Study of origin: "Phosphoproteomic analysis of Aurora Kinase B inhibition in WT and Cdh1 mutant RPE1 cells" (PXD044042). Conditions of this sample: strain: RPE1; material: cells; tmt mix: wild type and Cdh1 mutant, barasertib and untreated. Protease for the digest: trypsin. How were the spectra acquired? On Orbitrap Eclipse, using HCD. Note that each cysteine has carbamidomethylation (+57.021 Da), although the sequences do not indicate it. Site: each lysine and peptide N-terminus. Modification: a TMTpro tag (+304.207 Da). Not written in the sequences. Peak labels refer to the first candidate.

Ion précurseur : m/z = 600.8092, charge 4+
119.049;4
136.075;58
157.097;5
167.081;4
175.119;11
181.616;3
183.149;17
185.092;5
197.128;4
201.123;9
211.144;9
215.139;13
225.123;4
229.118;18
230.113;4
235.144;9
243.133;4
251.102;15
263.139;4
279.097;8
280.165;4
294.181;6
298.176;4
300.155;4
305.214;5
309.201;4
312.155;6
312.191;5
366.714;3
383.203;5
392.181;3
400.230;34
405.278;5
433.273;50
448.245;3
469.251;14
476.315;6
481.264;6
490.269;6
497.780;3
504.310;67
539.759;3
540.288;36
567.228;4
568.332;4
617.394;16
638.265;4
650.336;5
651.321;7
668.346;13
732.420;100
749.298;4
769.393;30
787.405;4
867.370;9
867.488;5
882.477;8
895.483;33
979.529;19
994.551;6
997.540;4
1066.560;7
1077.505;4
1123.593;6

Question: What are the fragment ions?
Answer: [(732.420, "b4"), (504.310, "b2"), (136.075, "immonium Y"), (433.273, "b1"), (540.288, "y5-98"), (400.230, "y3"), (895.483, "b5"), (769.393, "y7-98"), (979.529, "y9-98"), (229.118, "int LD"), (183.149, "int PL-28"), (617.394, "b3"), (251.102, "int DY-28"), (469.251, "y4-98"), (668.346, "y6-98"), (215.139, "int LT"), (175.119, "y1"), (235.144, "int YV-28"), (211.144, "int PL"), (201.123, "int LS"), (867.370, "y7"), (279.097, "int DY"), (882.477, "y8-98"), (1066.560, "y10-98"), (476.315, "a2"), (294.181, "int PLT-18"), (1123.593, "b7"), (994.551, "b6"), (490.269, "y9-98^2+"), (312.191, "int PLT"), (405.278, "a1"), (305.214, "intact tag"), (185.092, "int SP"), (867.488, "a5"), (157.097, "int SP-28"), (383.203, "y3-17"), (225.123, "int EL-18"), (1077.505, "y9"), (197.128, "int LT-18"), (638.265, "y5"), (263.139, "int YV"), (749.298, "y6-17"), (280.165, "int LSP-18"), (230.113, "int TQ"), (167.081, "int SP-18"), (567.228, "y4"), (298.176, "int LSP"), (300.155, "int ALD"), (243.133, "int EL"), (392.181, "int LDY")]

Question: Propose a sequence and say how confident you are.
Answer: QALDYVELSPLTQAS(+79.97)PQR [0.99]

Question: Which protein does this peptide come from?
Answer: TRIO and F-actin-binding protein (TRIOBP, Q9H2D6), residues 1941 to 1958.